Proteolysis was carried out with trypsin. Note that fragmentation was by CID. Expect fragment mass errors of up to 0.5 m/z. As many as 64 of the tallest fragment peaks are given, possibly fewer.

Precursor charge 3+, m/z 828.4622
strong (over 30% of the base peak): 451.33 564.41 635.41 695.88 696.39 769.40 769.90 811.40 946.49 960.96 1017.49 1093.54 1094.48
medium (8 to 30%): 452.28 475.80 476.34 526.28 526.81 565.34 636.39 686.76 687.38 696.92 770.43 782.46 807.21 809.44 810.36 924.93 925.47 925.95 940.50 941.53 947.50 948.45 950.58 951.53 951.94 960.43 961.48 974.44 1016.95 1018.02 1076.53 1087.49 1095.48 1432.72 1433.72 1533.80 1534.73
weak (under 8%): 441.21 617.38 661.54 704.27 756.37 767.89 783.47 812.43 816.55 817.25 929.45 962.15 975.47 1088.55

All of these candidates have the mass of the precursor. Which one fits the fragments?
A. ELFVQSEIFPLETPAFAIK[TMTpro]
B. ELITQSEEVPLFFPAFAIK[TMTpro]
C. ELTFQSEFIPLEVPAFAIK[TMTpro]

Answer: A (ELFVQSEIFPLETPAFAIK[TMTpro]). Matched b and y fragment ions: 15 for A, 7 for B and 8 for C.

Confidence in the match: 99%
Interpreted peaks: 451.33 is y1, 696.39 is y10++, 564.41 is y2, 1093.54 is b9, 769.90 is y11++, 1094.48 is b9 13C, 1017.49 is b18++, 960.96 is b17++, 635.41 is y3, 946.49 is b8, 947.50 is b8 13C, 475.80 is y6++, 526.28 is y7++, 565.34 is y2 13C, 950.58 is y6, 782.46 is y4, 636.39 is y3 13C, 452.28 is y1 13C, 924.93 is b16++, 1432.72 is b12, 1533.80 is b13, 1076.53 is b9-NH3, 929.45 is b8-NH3, 767.89 is b13++, 704.27 is b6, 783.47 is y4 13C